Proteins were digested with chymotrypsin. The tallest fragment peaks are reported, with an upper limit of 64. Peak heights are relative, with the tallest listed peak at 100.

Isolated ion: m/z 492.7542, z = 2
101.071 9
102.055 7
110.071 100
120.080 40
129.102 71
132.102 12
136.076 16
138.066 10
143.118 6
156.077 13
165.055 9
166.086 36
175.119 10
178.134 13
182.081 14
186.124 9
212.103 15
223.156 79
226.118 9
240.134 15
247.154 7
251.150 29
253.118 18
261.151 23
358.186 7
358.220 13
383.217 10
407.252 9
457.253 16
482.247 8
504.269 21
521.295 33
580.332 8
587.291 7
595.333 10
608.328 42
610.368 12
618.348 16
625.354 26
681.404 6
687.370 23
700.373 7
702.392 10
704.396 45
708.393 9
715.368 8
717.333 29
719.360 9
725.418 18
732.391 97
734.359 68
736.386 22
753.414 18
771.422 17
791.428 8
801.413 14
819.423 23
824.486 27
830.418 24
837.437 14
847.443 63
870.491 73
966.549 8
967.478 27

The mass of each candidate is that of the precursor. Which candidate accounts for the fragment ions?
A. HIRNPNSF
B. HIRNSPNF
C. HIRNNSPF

A, peptide HIRNPNSF. Matches among the b and y ions: 11 for A, 9 for B and 8 for C.

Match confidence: firm
Labelled peaks: y1 = 166.086; y2 = 253.118; y6 = 734.359; y7 = 847.443; b2 = 251.150; b3 = 407.252; b4 = 521.295; b4^2 = 261.151; b5 = 618.348; b6 = 732.391; b7 = 819.423; y6-17 = 717.333; y7-17 = 830.418; b4-17 = 504.269; b6-17 = 715.368; b6-17^2 = 358.186; b7-18 = 801.413; a2 = 223.156; a6 = 704.396; a7 = 791.428; internal-NP = 212.103; internal-RNPN = 482.247; Imm-H = 110.071; Imm-F = 120.080